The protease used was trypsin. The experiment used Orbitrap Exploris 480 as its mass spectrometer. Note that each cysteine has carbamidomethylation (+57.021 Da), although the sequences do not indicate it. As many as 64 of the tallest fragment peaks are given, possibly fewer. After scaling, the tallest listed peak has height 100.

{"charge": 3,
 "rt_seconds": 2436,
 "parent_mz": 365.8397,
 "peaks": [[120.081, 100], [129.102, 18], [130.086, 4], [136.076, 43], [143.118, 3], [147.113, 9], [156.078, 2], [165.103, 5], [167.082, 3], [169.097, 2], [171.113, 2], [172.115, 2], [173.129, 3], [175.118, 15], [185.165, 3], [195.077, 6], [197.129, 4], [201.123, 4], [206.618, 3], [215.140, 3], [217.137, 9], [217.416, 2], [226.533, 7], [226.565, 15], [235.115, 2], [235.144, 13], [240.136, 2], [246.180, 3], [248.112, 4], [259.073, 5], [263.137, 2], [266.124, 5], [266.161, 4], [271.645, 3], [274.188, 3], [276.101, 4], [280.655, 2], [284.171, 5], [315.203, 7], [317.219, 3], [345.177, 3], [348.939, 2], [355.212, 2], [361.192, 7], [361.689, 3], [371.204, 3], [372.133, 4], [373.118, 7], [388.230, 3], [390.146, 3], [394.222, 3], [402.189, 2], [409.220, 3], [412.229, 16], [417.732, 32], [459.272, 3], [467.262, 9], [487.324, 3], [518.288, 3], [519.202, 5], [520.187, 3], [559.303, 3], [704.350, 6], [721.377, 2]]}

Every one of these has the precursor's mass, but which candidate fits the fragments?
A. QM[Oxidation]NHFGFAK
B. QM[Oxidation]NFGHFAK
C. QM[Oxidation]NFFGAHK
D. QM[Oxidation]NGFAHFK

Option C. Count the b and y ions that match: 3 for A, 4 for B, 8 for C and 3 for D.

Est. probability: 0.99
Marked peaks: 120.081 is imm. F, 129.102 is y1-18, 130.086 is y1-17, 147.113 is y1, 206.618 is y4^2+, 259.073 is b2-17, 266.124 is int(GAH), 266.161 is y2-18, 276.101 is b2, 284.171 is y2, 345.177 is y6-17^2+, 355.212 is y3, 372.133 is b3-18, 373.118 is b3-17, 390.146 is b3, 394.222 is y4-18, 402.189 is y7-17^2+, 412.229 is y4, 519.202 is b4-18, 520.187 is b4-17, 559.303 is y5